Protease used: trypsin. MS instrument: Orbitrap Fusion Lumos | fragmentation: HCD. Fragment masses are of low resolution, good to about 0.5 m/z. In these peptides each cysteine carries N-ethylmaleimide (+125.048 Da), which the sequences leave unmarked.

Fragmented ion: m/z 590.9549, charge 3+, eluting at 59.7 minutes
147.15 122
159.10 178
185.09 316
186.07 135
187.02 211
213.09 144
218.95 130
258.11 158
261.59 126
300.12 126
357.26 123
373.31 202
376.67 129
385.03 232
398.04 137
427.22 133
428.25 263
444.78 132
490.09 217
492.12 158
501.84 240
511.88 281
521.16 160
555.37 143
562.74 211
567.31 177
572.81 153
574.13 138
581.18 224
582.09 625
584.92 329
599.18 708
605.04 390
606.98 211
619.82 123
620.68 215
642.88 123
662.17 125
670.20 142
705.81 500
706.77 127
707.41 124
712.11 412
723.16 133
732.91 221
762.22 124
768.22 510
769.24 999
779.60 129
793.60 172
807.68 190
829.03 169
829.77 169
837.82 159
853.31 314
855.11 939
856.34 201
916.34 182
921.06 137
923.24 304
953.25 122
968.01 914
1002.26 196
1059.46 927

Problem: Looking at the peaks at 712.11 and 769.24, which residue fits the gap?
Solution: Peak-to-peak difference 57.13; matches glycine (G), residue mass 57.02.

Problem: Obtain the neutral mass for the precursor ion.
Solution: (m/z − 1.00728) × 3 = 1769.843 Da.

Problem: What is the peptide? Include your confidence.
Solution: RQINSLGFSYDWER (confidence 0.99)

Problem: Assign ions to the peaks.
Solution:
159.10 → imm W
300.12 → b5++
385.03 → b7++
398.04 → b3
428.25 → y6++
490.09 → y3
501.84 → y7++
581.18 → b5-H2O
582.09 → b5-NH3
584.92 → p-H2O+++
599.18 → b5
605.04 → y4
712.11 → b6
768.22 → y5
769.24 → b7
807.68 → y13++
855.11 → y6
916.34 → b8
1002.26 → y7
1059.46 → y8

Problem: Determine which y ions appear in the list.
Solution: y3, y4, y5, y6, y7, y8 and y13.

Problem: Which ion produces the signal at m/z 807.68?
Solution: The m/z 807.68 peak is y13++, meaning the last 13 residues (QINSLGFSYDWER), charge 2+.